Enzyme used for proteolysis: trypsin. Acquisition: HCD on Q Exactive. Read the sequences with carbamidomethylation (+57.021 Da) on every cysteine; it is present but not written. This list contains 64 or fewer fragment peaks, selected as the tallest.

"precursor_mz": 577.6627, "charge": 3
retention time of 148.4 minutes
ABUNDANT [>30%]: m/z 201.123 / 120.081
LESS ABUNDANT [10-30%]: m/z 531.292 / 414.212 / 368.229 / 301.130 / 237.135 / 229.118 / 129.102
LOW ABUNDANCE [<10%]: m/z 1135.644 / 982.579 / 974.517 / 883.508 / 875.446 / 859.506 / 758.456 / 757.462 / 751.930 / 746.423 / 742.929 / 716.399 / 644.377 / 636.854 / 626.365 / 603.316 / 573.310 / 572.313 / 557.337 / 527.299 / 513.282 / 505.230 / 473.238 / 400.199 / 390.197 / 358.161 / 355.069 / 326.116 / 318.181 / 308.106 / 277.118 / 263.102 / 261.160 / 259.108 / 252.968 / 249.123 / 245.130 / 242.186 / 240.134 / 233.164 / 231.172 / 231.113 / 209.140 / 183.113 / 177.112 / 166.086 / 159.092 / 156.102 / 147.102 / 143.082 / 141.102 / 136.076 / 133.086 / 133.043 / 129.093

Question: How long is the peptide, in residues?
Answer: 14 residues.

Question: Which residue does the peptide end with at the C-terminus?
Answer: L/I (leucine or isoleucine).

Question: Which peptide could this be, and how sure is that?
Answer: {"DIEFLKEVLLYHVI": "99%"}

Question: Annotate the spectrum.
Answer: 120.08 imm F | 136.08 imm Y | 201.12 a_2 | 209.14 int(HV-CO) | 229.12 b_2 | 231.17 y_2 | 233.16 int(FL-CO) | 237.14 int(HV) | 242.19 int(LK) | 249.12 int(EF-CO) | 259.11 int(EF-H2O) | 261.16 int(FL) | 277.12 int(EF) | 301.13 int(YH) | 358.16 b_3 | 368.23 y_3 | 400.20 int(YHV) | 414.21 int(LYH) | 505.23 b_4 | 513.28 y_4-H2O | 527.30 int(LLYH) | 531.29 y_4 | 557.34 y_9++ | 644.38 y_5 | 742.93 y_12-H2O++ | 751.93 y_12++ | 757.46 y_6 | 875.45 b_7 | 974.52 b_8

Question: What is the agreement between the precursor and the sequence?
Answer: The theoretical m/z is 577.6624, which gives an error of +0.5 ppm.

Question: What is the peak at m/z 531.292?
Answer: The ion y_4 accounts for m/z 531.292: the last 4 residues (YHVI), charge 1+.

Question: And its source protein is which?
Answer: FAS1 domain-containing protein (NEMVEDRAFT_v1g170371, A7SGF7), residues 30 to 43.

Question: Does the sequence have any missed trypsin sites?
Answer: Missed cleavage count: 1; located after K6.